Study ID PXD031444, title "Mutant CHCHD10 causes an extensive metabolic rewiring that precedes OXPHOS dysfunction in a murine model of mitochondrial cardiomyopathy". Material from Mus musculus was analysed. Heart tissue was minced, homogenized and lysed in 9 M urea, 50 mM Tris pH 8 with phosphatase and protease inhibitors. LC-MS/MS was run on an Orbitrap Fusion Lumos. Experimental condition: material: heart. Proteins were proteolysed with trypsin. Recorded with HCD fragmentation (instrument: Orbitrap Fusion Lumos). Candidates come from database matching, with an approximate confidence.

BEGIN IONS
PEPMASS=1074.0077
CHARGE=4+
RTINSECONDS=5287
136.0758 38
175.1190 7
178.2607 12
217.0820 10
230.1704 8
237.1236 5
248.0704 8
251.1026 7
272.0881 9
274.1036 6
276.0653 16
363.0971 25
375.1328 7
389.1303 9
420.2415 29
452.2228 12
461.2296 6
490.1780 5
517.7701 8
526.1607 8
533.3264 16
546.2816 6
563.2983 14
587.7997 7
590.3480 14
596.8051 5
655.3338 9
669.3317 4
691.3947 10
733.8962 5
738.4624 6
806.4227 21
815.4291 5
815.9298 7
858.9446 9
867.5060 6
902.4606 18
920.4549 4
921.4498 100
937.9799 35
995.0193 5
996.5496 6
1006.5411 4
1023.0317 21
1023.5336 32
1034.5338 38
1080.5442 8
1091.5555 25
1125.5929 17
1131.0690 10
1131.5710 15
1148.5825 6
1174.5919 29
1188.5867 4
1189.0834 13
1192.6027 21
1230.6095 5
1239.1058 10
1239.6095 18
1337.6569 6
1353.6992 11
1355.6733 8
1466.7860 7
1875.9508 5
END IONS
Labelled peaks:
m/z 175.1190: y1
m/z 738.4624: y3
m/z 867.5060: y4
m/z 996.5496: y5
m/z 1125.5929: y6
m/z 563.2983: y6 2+
m/z 1353.6992: y8
m/z 1466.7860: y9
m/z 733.8962: y9 2+
m/z 815.4291: y10 2+
m/z 858.9446: y11 2+
m/z 902.4606: y12 2+
m/z 937.9799: y13 2+
m/z 1023.0317: y15 2+
m/z 1080.5442: y16 2+
m/z 1131.0690: y17 2+
m/z 1188.5867: y18 2+
m/z 1239.1058: y19 2+
m/z 420.2415: b1
m/z 533.3264: b2
m/z 590.3480: b3
m/z 691.3947: b4
m/z 806.4227: b5
m/z 921.4498: b6
m/z 1034.5338: b7
m/z 1091.5555: b8
m/z 1192.6027: b9
m/z 1355.6733: b10
m/z 1174.5919: b9-H2O
m/z 1337.6569: b10-H2O
m/z 1006.5411: a7
m/z 217.0820: internal TD
m/z 248.0704: internal SC[Carbamidomethyl]
m/z 251.1026: internal YS
m/z 274.1036: internal GTD
m/z 276.0653: internal C[Carbamidomethyl]D
m/z 363.0971: internal SC[Carbamidomethyl]D
m/z 375.1328: internal C[Carbamidomethyl]DV
m/z 389.1303: internal GTDD
m/z 526.1607: internal YSC[Carbamidomethyl]D
m/z 136.0758: immonium Y
m/z 815.9298: y10 2+ M+1
m/z 1023.5336: y15 2+ M+1
m/z 1131.5710: y17 2+ M+1
m/z 1239.6095: y19 2+ M+1
Interpretation: [TMTpro]-DLGTDDLGTYSC[Carbamidomethyl]DVTDTDGIASSYLIDEEEMK[TMTpro]R - very high, 99%
Modifications: a TMTpro tag on the N-terminus, carbamidomethylation on C12 and a TMTpro tag on K32
Chemical formula: C168[13C]14H288N40[15N]4O70S2
Calculated mass: 4292.0121 Da
Matched intensity: 84%
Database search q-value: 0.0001
From protein: Myomesin-1 (Myom1, Q62234)
Observed mass: 4292.002 Da
Order not shown by the fragments: S11-V14, G19-I20, I26-D27, M31-K32